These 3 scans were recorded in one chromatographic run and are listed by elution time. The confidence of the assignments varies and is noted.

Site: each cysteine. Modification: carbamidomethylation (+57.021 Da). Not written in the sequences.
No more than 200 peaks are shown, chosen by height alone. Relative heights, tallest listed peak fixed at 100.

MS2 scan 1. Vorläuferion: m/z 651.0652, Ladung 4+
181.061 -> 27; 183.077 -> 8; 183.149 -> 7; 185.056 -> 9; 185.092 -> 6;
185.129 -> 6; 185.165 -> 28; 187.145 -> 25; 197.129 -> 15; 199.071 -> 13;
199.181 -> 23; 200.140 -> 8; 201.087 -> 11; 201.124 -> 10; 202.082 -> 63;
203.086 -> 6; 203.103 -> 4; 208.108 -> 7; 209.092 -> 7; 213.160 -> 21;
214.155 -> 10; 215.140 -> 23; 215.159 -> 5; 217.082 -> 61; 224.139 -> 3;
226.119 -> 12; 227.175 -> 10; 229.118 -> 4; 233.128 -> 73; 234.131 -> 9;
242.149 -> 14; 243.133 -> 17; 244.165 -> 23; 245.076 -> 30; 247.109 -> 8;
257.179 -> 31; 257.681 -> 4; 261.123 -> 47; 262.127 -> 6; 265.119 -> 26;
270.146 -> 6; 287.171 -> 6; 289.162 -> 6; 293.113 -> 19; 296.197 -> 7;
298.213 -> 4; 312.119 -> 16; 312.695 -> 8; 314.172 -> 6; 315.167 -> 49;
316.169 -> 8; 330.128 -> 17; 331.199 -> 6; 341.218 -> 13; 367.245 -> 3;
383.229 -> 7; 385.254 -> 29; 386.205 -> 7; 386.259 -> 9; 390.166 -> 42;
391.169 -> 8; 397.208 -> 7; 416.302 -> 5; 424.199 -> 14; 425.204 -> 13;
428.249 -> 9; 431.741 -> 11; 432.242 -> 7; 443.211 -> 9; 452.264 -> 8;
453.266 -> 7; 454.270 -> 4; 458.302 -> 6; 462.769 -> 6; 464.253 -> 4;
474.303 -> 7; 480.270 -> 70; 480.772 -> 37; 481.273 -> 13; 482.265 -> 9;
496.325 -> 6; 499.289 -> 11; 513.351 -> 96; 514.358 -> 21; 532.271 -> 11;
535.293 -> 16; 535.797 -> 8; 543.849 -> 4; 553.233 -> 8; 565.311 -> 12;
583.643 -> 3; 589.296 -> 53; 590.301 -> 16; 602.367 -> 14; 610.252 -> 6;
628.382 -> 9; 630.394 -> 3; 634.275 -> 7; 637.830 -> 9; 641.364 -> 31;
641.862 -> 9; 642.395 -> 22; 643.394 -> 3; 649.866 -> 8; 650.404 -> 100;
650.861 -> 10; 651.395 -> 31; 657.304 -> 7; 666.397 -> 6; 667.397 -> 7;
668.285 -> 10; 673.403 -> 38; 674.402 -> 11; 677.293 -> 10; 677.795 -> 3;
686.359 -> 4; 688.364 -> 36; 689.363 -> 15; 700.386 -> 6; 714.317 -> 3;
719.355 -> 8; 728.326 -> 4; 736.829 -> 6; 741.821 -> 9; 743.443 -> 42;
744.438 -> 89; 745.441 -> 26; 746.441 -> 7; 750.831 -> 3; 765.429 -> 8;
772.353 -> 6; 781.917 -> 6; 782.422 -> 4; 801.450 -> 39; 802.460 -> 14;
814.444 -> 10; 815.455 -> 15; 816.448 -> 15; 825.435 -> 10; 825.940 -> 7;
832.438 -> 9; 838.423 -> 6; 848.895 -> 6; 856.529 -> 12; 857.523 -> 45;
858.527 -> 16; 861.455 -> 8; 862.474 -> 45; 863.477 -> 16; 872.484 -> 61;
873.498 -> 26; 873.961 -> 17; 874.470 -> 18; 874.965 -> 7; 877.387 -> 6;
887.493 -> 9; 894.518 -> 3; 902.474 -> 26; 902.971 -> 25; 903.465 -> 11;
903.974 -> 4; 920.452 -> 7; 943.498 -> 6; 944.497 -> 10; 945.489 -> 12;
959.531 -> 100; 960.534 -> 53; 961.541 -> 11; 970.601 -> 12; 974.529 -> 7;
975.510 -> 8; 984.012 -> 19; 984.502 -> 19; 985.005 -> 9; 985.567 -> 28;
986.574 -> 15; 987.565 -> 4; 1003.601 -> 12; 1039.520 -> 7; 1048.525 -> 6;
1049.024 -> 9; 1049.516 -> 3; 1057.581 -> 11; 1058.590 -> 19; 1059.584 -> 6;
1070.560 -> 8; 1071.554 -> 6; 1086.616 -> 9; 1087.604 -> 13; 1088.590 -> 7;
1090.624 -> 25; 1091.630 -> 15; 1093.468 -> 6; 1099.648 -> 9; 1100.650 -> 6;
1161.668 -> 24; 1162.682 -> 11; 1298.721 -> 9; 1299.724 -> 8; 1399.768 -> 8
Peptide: DEPYEYGPSYTHASFLTEPLRK picked at isotope +1
Conf.: confident, 99%
Chemical formula: C119H170N28O38; Calculated mass: 2599.2231 Da; Order taken from the database: D1-E2, P3-Y4, L20-K22
Marked peaks: 416.302 is y3; 513.351 is y4; 257.179 is y4²⁺; 642.395 is y5; 743.443 is y6; 856.529 is y7; 1003.601 is y8; 1090.624 is y9; 1161.668 is y10; 1298.721 is y11; 1399.768 is y12; 700.386 is y12²⁺; 781.917 is y13²⁺; 825.435 is y14²⁺; 873.961 is y15²⁺; 902.474 is y16²⁺; 984.012 is y17²⁺; 1048.525 is y18²⁺; 245.076 is b2; 200.140 is y3-NH3²⁺; 496.325 is y4-NH3; 312.695 is y5-H2O²⁺; 1039.520 is y18-H2O²⁺; 217.082 is a2; 367.245 is int. PLR; 390.166 is int. EPY; 553.233 is int. PYEY; 610.252 is int. PYEYG; 657.304 is int. PSYTHA; 257.681 is y4²⁺ isotope; 391.169 is int. EPY isotope; 514.358 is y4 isotope; 643.394 is y5 isotope; 782.422 is y13²⁺ isotope; 825.940 is y14²⁺ isotope; 874.470 is y15²⁺ isotope; 874.965 is y15²⁺ 2nd isotope; 902.971 is y16²⁺ isotope; 903.465 is y16²⁺ 2nd isotope; 903.974 is y16²⁺ 3rd isotope; 1049.024 is y18²⁺ isotope; 1091.630 is y9 isotope; 1162.682 is y10 isotope; 1299.724 is y11 isotope

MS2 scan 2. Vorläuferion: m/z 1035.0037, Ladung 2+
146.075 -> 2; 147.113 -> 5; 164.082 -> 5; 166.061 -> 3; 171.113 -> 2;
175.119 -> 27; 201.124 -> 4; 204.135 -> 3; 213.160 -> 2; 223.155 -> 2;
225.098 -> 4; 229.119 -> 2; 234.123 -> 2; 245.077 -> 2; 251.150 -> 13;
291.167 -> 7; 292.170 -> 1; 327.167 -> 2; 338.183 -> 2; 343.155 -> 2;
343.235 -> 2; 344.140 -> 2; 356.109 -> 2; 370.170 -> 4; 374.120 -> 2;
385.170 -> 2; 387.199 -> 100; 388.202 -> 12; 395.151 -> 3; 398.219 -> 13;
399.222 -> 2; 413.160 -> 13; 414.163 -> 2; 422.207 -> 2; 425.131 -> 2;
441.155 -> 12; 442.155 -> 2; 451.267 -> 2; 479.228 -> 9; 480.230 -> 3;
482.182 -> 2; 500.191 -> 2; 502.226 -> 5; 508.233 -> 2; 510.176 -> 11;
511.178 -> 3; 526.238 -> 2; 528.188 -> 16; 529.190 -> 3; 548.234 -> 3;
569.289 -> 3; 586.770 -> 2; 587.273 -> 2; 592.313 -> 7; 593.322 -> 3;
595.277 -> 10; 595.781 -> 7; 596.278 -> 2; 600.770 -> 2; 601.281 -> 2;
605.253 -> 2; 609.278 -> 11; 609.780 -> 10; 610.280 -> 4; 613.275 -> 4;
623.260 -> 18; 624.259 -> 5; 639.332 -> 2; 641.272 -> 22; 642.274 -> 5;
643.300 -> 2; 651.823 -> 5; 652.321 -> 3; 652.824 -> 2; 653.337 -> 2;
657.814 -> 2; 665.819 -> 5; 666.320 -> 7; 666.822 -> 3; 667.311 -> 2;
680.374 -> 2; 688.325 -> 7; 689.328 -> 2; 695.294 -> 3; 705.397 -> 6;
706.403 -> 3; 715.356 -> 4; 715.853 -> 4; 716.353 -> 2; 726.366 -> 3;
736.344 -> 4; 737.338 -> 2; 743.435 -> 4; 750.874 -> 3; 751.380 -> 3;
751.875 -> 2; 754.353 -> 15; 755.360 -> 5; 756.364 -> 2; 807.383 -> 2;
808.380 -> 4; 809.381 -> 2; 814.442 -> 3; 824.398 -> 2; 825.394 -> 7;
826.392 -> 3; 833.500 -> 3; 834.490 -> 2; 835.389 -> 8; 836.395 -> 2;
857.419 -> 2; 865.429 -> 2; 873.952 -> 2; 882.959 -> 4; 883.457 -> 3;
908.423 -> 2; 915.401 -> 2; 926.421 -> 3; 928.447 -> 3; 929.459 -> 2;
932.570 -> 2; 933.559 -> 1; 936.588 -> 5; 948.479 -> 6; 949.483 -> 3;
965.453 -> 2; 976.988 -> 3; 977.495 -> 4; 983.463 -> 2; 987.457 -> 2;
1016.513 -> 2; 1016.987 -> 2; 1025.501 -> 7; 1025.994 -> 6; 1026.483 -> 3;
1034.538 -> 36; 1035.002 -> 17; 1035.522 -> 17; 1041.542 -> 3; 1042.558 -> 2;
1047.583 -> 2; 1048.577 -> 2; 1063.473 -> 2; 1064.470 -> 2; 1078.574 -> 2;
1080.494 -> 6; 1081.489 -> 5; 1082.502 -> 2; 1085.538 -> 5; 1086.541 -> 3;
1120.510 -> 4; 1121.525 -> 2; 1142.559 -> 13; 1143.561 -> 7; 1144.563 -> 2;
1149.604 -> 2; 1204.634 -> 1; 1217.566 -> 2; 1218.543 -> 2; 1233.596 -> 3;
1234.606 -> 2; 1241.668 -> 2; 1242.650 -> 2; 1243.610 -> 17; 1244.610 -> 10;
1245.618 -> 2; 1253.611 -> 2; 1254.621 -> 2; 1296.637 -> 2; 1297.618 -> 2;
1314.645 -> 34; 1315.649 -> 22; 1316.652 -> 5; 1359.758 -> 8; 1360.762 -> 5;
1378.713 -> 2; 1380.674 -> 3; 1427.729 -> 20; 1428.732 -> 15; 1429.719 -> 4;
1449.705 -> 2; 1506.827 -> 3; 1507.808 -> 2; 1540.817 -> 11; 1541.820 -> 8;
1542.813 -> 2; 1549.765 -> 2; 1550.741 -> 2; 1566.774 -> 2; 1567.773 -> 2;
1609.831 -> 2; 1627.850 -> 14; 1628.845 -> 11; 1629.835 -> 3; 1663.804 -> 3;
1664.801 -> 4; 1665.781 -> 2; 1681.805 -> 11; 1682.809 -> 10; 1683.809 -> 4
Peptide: N[+0.9840]GMHSLIATGHLFSVDPDR picked at isotope +1
Conf.: fairly confident, 90%
Chemical formula: C89H138N26O29S; Calculated mass: 2066.9844 Da; Order taken from the database: G2-M3, S14-V15, P17-D18
Marked peaks: 175.119 is y1; 387.199 is y3; 502.226 is y4; 688.325 is y6; 835.389 is y7; 948.479 is y8; 1085.538 is y9; 1142.559 is y10; 1243.610 is y11; 1314.645 is y12; 1427.729 is y13; 1540.817 is y14; 1627.850 is y15; 882.959 is y16²⁺; 976.988 is y18²⁺; 441.155 is b4; 528.188 is b5; 641.272 is b6; 754.353 is b7; 825.394 is b8; 983.463 is b10; 1233.596 is b12; 1380.674 is b13; 1566.774 is b15; 1681.805 is b16; 370.170 is y3-NH3; 1296.637 is y12-H2O; 1297.618 is y12-NH3; 1609.831 is y15-H2O; 873.952 is y16-H2O²⁺; 510.176 is b5-H2O; 623.260 is b6-H2O; 736.344 is b7-H2O; 807.383 is b8-H2O; 908.423 is b9-H2O; 965.453 is b10-H2O; 1449.705 is b14-H2O; 1663.804 is b16-H2O; 413.160 is a4; 500.191 is a5; 613.275 is a6; 726.366 is a7; 1025.501 is p-H2O²⁺; 201.124 is int. SL; 223.155 is int. HL-CO; 225.098 is int. HS; 251.150 is int. HL; 338.183 is int. HSL; 398.219 is int. HLF; 451.267 is int. HSLI; 388.202 is y3 isotope; 399.222 is int. HLF isotope; 414.163 is a4 isotope; 442.155 is b4 isotope; 511.178 is b5-H2O isotope; 529.190 is b5 isotope; 624.259 is b6-H2O isotope; 642.274 is b6 isotope; 689.328 is y6 isotope; 755.360 is b7 isotope; 756.364 is b7 2nd isotope; 808.380 is b8-H2O isotope; 809.381 is b8-H2O 2nd isotope; 826.392 is b8 isotope; 836.395 is y7 isotope; 883.457 is y16²⁺ isotope; 949.483 is y8 isotope; 977.495 is y18²⁺ isotope; 1025.994 is p-H2O²⁺ isotope; 1086.541 is y9 isotope; 1143.561 is y10 isotope; 1144.563 is y10 2nd isotope; 1234.606 is b12 isotope; 1244.610 is y11 isotope; 1245.618 is y11 2nd isotope; 1315.649 is y12 isotope; 1316.652 is y12 2nd isotope; 1428.732 is y13 isotope; 1541.820 is y14 isotope; 1542.813 is y14 2nd isotope; 1567.773 is b15 isotope; 1628.845 is y15 isotope; 1629.835 is y15 2nd isotope; 1664.801 is b16-H2O isotope; 1682.809 is b16 isotope; 1683.809 is b16 2nd isotope

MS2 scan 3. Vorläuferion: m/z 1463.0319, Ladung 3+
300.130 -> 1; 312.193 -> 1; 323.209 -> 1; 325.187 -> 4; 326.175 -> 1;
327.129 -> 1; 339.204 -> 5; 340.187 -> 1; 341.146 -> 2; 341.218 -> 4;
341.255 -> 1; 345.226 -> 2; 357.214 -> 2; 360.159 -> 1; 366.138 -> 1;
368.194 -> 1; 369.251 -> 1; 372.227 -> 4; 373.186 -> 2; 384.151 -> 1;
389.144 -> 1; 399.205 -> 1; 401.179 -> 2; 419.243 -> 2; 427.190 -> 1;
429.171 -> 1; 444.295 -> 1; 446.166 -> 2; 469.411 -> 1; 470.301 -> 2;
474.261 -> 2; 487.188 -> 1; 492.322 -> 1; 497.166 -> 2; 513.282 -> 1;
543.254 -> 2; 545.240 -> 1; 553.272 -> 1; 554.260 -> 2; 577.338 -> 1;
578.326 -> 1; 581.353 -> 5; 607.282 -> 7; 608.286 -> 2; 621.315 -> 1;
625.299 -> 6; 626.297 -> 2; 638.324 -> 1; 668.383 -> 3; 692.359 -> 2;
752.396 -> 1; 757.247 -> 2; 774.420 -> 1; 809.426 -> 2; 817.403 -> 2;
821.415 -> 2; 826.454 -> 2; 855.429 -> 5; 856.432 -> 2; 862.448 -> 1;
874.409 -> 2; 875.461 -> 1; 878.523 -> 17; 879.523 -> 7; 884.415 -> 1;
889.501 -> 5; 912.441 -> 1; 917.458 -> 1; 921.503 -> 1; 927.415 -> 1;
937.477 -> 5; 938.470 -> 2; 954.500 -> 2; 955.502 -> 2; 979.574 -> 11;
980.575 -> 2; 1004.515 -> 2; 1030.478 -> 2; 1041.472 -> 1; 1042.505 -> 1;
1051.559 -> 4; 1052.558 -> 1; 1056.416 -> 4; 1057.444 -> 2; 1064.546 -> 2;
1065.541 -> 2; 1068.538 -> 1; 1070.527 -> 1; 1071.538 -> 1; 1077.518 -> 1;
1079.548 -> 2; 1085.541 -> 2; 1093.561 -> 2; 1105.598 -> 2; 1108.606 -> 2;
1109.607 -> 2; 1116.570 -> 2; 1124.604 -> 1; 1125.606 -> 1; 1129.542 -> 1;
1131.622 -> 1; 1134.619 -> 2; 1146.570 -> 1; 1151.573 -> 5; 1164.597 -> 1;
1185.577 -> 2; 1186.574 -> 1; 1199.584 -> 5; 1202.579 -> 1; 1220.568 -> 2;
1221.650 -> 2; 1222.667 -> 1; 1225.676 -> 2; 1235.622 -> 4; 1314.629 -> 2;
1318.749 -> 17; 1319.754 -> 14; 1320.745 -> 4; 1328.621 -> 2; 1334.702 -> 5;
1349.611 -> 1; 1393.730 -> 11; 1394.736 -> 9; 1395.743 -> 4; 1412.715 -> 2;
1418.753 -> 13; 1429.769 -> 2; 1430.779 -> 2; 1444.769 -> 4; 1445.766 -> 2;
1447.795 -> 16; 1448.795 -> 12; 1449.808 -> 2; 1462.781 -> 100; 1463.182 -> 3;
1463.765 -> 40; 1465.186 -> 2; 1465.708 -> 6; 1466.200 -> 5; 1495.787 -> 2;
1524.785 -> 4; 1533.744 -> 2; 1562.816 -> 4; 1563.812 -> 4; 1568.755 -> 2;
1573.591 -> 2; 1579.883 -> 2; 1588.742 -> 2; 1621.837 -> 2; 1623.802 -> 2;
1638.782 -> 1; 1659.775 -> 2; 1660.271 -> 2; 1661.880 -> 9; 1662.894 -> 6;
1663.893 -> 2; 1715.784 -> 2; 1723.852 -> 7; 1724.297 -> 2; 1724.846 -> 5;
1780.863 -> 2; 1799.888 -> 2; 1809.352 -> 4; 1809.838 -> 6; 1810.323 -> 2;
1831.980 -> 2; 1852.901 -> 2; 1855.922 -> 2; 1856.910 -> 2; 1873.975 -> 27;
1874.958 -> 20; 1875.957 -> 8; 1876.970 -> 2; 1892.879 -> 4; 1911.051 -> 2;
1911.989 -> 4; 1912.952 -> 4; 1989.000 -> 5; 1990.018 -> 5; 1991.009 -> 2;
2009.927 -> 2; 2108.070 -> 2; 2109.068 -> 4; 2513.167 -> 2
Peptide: ALALTGNQGIEAAMDWLMEHEDDPDVDEPLETPLSHVLGR picked at isotope +2
Conf.: leaning, 80%
Not ruled out: ALATLGNQGIEAAMDWLMEHEDDPDVDEPLETPLSHVLGR picked at isotope +2 (doubtful, 5%)
Marked peaks, taking the likeliest candidate: 345.226 is y3; 444.295 is y4; 581.353 is y5; 668.383 is y6; 878.523 is y8; 979.574 is y9; 1108.606 is y10; 1318.749 is y12; 1447.795 is y13; 1562.816 is y14; 1661.880 is y15; 1873.975 is y17; 937.477 is y17²⁺; 1989.000 is y18; 1185.577 is y21²⁺; 1465.186 is y25²⁺; 369.251 is b4; 470.301 is b5; 826.454 is b9; 1429.769 is y13-H2O; 1855.922 is y17-H2O; 752.396 is b8-NH3; 809.426 is b9-NH3; 921.503 is b10-H2O; 1051.559 is b11-NH3; 341.255 is a4; 300.130 is int. GNQ; 312.193 is int. TPL; 340.187 is int. EPL; 401.179 is int. TGNQ; 497.166 is int. HEDD; 879.523 is y8 isotope; 980.575 is y9 isotope; 1052.558 is b11-NH3 isotope; 1109.607 is y10 isotope; 1319.754 is y12 isotope; 1430.779 is y13-H2O isotope; 1448.795 is y13 isotope; 1449.808 is y13 2nd isotope; 1563.812 is y14 isotope; 1662.894 is y15 isotope; 1663.893 is y15 2nd isotope; 1856.910 is y17-H2O isotope; 1990.018 is y18 isotope; 1991.009 is y18 2nd isotope

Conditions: This one is from Mus musculus. Proteins were proteolysed with trypsin. Fragmentation by HCD.